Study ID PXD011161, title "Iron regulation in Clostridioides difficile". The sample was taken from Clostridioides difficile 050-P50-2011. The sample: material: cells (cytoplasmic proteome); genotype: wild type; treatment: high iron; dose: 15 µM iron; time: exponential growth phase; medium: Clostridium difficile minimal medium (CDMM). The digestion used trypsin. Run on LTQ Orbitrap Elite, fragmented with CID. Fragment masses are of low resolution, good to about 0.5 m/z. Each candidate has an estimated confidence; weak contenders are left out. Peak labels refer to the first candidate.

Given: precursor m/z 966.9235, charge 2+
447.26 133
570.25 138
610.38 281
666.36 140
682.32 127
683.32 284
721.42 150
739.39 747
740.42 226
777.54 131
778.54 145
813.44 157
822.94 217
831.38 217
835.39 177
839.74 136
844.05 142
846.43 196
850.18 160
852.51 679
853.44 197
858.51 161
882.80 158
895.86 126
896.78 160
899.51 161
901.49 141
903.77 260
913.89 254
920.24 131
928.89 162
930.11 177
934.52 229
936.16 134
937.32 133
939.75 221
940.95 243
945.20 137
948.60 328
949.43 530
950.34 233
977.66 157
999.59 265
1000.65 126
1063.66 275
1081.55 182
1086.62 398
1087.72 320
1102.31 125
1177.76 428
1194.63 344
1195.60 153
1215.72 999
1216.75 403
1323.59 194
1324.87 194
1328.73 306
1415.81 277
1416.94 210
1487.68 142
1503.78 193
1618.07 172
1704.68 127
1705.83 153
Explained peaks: 447.26: y4; 610.38: y5 +Y; 739.39: y6 +E; 852.51: y7 +I; 999.59: y8 +F; 1086.62: y9 +S; 1215.72: y10 +E; 1328.73: y11 +I; 1415.81: y12 +S; 934.52: b9; 1081.55: b10 +F; 1194.63: b11 +I; 1323.59: b12 +E; 721.42: y6-H2O; 740.42: y6+i; 853.44: y7+i; 1000.65: y8+i; 1087.72: y9+i; 1195.60: b11+i; 1216.75: y10+i; 1416.94: y12+i
Assignment: NNSDSSIESFIEYGENK 0.99
PTMs: none
Elemental formula: C81H121N21O34
Calculated mass: 1931.8385 Da
Explained intensity: 45%
Neutral mass: 1931.832 Da
Stretches of unproven order: N1-S5, G14-K17